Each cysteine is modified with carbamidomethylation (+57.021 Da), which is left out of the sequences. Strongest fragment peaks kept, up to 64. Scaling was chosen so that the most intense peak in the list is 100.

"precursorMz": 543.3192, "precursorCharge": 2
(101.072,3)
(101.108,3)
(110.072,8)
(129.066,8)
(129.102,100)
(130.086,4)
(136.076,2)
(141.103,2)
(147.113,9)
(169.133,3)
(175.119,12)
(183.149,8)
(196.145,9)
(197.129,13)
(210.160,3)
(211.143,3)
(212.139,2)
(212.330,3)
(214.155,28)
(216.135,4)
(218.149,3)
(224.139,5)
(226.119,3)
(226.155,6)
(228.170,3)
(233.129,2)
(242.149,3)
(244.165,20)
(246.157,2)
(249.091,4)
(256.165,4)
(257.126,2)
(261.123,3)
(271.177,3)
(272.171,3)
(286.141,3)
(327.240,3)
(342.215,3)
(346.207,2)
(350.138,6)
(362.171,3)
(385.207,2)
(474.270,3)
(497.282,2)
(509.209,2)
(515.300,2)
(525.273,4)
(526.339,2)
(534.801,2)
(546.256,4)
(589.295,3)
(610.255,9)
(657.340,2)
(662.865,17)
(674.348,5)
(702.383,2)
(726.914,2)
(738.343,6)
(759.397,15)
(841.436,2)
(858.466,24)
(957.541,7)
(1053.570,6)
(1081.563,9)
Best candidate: KVVGLDQQAK
ID confidence: near certain
Modifications: none | Elemental formula: C47H84N14O15 | Theoretical neutral mass: 1084.6241 Da | Mass error: -0.2 ppm | Share of listed intensity explained: 45% | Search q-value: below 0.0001 | Protein match: Mitochondrial ornithine transporter 1 (Slc25a15, Q9WVD5)
Fragment ions: 101.072 = imm Q | 101.108 = a1 | 129.102 = y1-18 | 130.086 = y1-17 | 147.113 = y1 | 210.160 = b2-18 | 211.143 = b2-17 | 218.149 = y2 | 228.170 = b2 | 256.165 = internal VVG | 286.141 = y5-18^2 | 327.240 = b3 | 346.207 = y3 | 385.207 = internal VGLD | 474.270 = y4 | 534.801 = parent-17^2 | 589.295 = y5 | 702.383 = y6 | 759.397 = y7 | 841.436 = y8-17 | 858.466 = y8 | 957.541 = y9

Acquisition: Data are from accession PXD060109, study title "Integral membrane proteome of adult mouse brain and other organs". This sample is of Mus musculus origin. The sample: genotype: wild type; material: heart; extract: integral membrane fraction (carbonate-extracted); time: adult. The peptides result from digestion with trypsin.